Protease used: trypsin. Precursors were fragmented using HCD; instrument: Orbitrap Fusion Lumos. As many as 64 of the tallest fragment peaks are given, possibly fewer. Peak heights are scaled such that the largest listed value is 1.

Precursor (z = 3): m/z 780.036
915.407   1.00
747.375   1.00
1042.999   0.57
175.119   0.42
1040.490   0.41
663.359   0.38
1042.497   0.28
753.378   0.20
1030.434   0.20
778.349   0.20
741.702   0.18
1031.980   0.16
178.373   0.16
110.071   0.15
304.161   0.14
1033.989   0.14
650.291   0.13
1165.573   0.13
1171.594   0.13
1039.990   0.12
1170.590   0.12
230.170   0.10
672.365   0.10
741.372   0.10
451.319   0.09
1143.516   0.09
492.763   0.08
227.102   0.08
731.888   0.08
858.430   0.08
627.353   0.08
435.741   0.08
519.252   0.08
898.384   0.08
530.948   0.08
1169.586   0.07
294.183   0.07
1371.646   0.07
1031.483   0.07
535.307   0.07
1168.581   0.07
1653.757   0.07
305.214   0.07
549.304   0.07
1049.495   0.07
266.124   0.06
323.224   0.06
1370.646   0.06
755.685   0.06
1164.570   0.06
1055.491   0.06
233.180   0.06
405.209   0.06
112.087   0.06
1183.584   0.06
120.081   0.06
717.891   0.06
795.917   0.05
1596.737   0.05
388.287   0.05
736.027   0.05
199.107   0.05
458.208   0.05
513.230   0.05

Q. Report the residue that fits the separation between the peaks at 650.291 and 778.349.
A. Observed 128.058, residue mass 128.059, matched to glutamine (Q).

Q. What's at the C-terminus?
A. Arginine, i.e. R.

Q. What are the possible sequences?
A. [TMTpro]-GS[Phospho]RGPENLLDHQMNTER
Confidence: 99%

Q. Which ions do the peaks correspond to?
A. 175.119 y1; 304.161 y2; 405.209 y3; 519.252 y4; 650.291 y5; 778.349 y6; 915.407 y7; 458.208 y7++; 1030.434 y8; 1143.516 y9; 1370.646 y11; 1596.737 y13; 1653.757 y14; 898.384 y7-NH3; 294.183 b3-H3PO4++; 435.741 b6-H3PO4++; 492.763 b7-H3PO4++; 549.304 b8-H3PO4++; 663.359 b10-H3PO4++; 731.888 b11-H3PO4++; 795.917 b12-H3PO4++; 747.375 prec-H3PO4+++; 199.107 internal PE-CO; 227.102 internal PE; 266.124 internal HQ; 110.071 imm(H); 112.087 imm(R-NH3); 305.214 intact tag; 1371.646 y11 isotope

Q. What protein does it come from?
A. Melanoma inhibitory activity protein 2 (Mia2, Q91ZV0), residues 1153 to 1169.